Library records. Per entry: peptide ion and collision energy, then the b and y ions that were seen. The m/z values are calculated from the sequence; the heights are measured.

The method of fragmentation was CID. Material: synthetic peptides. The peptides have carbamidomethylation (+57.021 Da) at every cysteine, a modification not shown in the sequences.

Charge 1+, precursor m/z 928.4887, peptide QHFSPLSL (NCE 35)
> (266.125;1) = b2
> (413.193;21) = b3
> (429.271;94) = y4
> (500.225;27) = b4
> (516.303;46) = y5
> (597.278;6) = b5
> (663.371;44) = y6
> (710.362;24) = b6
> (797.394;100) = b7
> (800.430;3) = y7

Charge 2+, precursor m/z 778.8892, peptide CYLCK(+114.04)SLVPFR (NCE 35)
> (322.187;2) = y2
> (324.101;2) = b2
> (419.240;100) = y3
> (420.181;11) = b5^2
> (437.185;5) = b3
> (518.309;35) = y4
> (560.800;3) = y8^2
> (569.773;2) = b8^2
> (597.216;5) = b4
> (617.342;5) = y9^2
> (631.393;10) = y5
> (691.833;1) = b10^2
> (698.874;2) = y10^2
> (718.425;12) = y6
> (839.354;6) = b5
> (926.386;2) = b6
> (960.562;5) = y7
> (1039.470;7) = b7
> (1120.593;10) = y8
> (1138.538;74) = b8
> (1233.677;3) = y9
> (1382.660;2) = b10

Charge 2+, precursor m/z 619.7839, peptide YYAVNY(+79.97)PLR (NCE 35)
> (327.134;38) = b2
> (371.668;2) = y5^2
> (385.256;25) = y3
> (398.171;39) = b3
> (421.202;1) = y6^2
> (456.721;16) = y7^2
> (497.239;15) = b4
> (538.252;9) = y8^2
> (611.282;11) = b5
> (628.285;14) = y4
> (742.328;79) = y5
> (841.397;48) = y6
> (854.312;9) = b6
> (912.434;100) = y7
> (1064.449;3) = b8
> (1075.497;2) = y8

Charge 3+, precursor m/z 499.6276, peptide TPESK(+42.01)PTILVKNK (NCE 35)
> (199.108;18) = b2
> (244.663;9) = y4^2
> (261.156;9) = y2
> (293.148;3) = b5^2
> (301.205;18) = y5^2
> (328.150;9) = b3
> (341.674;3) = b6^2
> (357.747;9) = y6^2
> (389.251;15) = y3
> (392.198;12) = b7^2
> (415.182;3) = b4
> (448.740;3) = b8^2
> (456.797;42) = y8^2
> (488.319;100) = y4
> (505.282;6) = b9^2
> (541.850;18) = y9^2
> (585.288;91) = b5
> (601.403;70) = y5
> (618.864;94) = b11^2
> (649.888;79) = y11^2
> (675.885;9) = b12^2
> (682.341;9) = b6
> (698.414;55) = y12^2
> (714.487;18) = y6
> (783.388;18) = b7
> (896.472;15) = b8
> (912.588;9) = y8
> (1009.556;3) = b9

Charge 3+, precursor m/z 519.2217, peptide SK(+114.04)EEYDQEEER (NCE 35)
> (175.119;4) = y1
> (281.627;2) = y4^2
> (294.635;8) = b4^2
> (304.162;16) = y2
> (330.177;29) = b2
> (345.656;19) = y5^2
> (376.167;6) = b5^2
> (403.170;19) = y6^2
> (433.204;96) = y3
> (459.220;11) = b3
> (484.701;11) = y7^2
> (497.709;54) = b7^2
> (549.223;4) = y8^2
> (562.247;100) = y4
> (588.262;17) = b4
> (613.744;25) = y9^2
> (626.752;5) = b9^2
> (690.305;18) = y5
> (691.273;9) = b10^2
> (734.813;2) = y10^2
> (751.326;24) = b5
> (805.332;6) = y6
> (866.353;15) = b6
> (994.411;4) = b7

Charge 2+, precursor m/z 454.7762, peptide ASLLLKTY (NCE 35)
> (159.076;7) = b2
> (182.081;16) = y1
> (272.160;20) = b3
> (283.129;34) = y2
> (364.239;3) = b7^2
> (375.742;53) = y6^2
> (385.245;41) = b4
> (411.224;37) = y3
> (419.258;4) = y7^2
> (498.329;31) = b5
> (524.308;100) = y4
> (626.424;16) = b6
> (637.392;62) = y5
> (727.471;22) = b7
> (750.476;31) = y6
> (837.508;2) = y7

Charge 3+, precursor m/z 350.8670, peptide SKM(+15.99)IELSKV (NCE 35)
> (118.086;5) = y1
> (216.134;10) = b2
> (223.652;12) = y4^2
> (238.631;3) = b4^2
> (246.181;4) = y2
> (288.174;2) = y5^2
> (303.152;80) = b5^2
> (333.213;53) = y3
> (344.716;14) = y6^2
> (359.694;5) = b6^2
> (363.170;3) = b3
> (403.210;1) = b7^2
> (418.233;4) = y7^2
> (446.297;100) = y4
> (467.257;11) = b8^2
> (476.254;34) = b4
> (482.281;4) = y8^2
> (575.340;6) = y5
> (605.296;9) = b5